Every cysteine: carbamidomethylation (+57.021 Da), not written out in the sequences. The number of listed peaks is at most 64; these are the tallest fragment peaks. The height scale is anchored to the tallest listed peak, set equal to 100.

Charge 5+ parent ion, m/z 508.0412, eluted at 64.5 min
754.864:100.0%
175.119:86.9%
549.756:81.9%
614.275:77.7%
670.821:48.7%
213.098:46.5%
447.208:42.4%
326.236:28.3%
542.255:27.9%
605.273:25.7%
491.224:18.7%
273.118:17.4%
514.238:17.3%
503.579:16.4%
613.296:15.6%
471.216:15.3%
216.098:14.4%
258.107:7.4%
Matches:
- AAQEAAAASQEPALEAADEHKPHHG	probable, 90%
Modifications: none; Calculated monoisotopic mass: 2535.1738 Da; Mass error: -1.7 ppm; Species: Pseudomonas putida; Measured neutral mass: 2535.170 Da; Order not shown by the fragments: A1-A5, A8-E11, P12-A13, A17-K21, P22-H23, H24-G25
Fragment matches: {"213.098": "y2", "216.098": "internal SQ", "258.107": "internal QE", "447.208": "y4", "471.216": "b5", "503.579": "y14³⁺", "514.238": "y9²⁺", "542.255": "b6", "549.756": "y10²⁺", "605.273": "y11-H2O²⁺", "613.296": "b7", "614.275": "y11²⁺", "670.821": "y12²⁺", "754.864": "y14²⁺"}

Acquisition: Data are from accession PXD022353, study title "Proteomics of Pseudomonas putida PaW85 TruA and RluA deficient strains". The biological material was derived from Pseudomonas putida KT2440. Conditions of this sample: strain: PaW85 (KT2440 isogenic); material: whole cells; genotype: wild type; medium: M9 glucose + casamino acids; time: mid-log phase. Protease used: trypsin. Mass spectrometer used: LTQ Orbitrap XL.